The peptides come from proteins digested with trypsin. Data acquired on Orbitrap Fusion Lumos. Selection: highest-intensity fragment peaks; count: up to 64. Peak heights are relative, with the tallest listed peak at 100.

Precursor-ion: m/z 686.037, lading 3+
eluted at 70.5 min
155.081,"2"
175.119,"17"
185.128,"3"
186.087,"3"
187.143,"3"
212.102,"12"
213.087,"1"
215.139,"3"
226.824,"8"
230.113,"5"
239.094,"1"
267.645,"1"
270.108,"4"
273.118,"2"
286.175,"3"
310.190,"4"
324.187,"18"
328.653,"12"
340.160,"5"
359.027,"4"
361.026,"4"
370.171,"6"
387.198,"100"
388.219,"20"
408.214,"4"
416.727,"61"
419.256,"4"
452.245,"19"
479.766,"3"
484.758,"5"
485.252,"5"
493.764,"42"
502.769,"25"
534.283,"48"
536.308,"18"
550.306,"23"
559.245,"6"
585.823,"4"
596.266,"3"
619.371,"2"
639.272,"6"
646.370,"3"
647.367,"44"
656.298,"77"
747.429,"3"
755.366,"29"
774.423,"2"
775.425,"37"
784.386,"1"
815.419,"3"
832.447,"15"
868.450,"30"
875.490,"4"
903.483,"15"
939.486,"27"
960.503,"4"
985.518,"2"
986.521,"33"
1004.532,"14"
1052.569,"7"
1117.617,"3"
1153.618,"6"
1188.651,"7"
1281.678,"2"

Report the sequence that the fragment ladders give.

Precursor record: m/z 686.037 | charge 3+ | neutral mass 2055.089 Da.

y fragments, read from the C-terminus, starting with one water and one proton (19.018):
y1 175.119: +156.101 = R
y3 387.198: +212.079 = maybe D + P; order not shown
y5 559.245: +172.047 = maybe D + G; order not shown
y6 656.298: +97.053 = P
y7 755.366: +99.068 = V
y8 868.450: +113.084 = L/I
y9 939.486: +71.036 = A
y10 1052.569: +113.083 = L/I
y11 1153.618: +101.049 = T
y(n) 1281.678: +128.060 = maybe Q, or A + G; order not shown
Difference between MH+ and the last y ion: 774.42 = an unassigned stretch

Reading the b ions from the N-terminus, with a proton (1.007) as the start:
b1 419.256: +418.249 = N with the terminal +304.21
b2 534.283: +115.027 = D
b3 647.367: +113.084 = L/I
b4 775.425: +128.058 = Q
b5 832.447: +57.022 = G
b6 903.483: +71.036 = A
b7 1004.532: +101.049 = T
b8 1117.617: +113.085 = L/I
b9 1188.651: +71.034 = A

The steps fix [TMTpro]-NDLQGATLALVP[gap 172.047][gap 212.079]R, where a mass stands for residues that they leave open. Read L as L or I.

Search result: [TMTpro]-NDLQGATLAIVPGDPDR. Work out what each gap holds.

172.047 Da is GD, whose residues add up to 172.048.
212.079 Da is PD, whose residues add up to 212.080.
Its calculated mass is 2055.092 Da, and the precursor gives 2055.089.

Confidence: almost certain
Assignments:
  175.119 y1
  387.198 y3
  559.245 y5
  656.298 y6
  328.653 y6^2
  755.366 y7
  868.450 y8
  939.486 y9
  1052.569 y10
  1153.618 y11
  1281.678 y13
  419.256 b1
  534.283 b2
  647.367 b3
  775.425 b4
  832.447 b5
  903.483 b6
  1004.532 b7
  1117.617 b8
  1188.651 b9
  273.118 y2-NH3
  370.171 y3-NH3
  639.272 y6-NH3
  815.419 b5-NH3
  986.521 b7-H2O
  619.371 a3
  747.429 a4
  875.490 a6
  155.081 internal PG
  185.128 internal LA
  186.087 internal QG
  187.143 internal TL-CO
  212.102 internal GAT-H2O
  213.087 internal DP
  215.139 internal TL
  230.113 internal GAT
  270.108 internal PGD
  286.175 internal ATL